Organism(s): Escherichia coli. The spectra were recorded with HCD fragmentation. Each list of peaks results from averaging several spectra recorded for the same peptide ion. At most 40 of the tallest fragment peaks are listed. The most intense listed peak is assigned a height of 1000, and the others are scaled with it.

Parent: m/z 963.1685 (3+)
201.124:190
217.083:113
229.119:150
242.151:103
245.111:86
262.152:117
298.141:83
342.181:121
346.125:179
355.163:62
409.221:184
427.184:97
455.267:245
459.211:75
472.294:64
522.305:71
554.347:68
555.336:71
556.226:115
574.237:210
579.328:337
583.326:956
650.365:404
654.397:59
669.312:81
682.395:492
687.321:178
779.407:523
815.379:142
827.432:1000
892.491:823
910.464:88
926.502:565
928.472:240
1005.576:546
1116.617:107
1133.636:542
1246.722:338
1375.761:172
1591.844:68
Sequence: DVDVLYFRELLAGVATNTAYLDGLMK
Chance of being right: 0.60
Close rivals: QFMNELNSGLDLRIHLPGREAHALR, 0.05; something else, 0.35
Annotation for the first candidate: 910.464 y8; 892.491 y8-H2O; 687.321 b6-H2O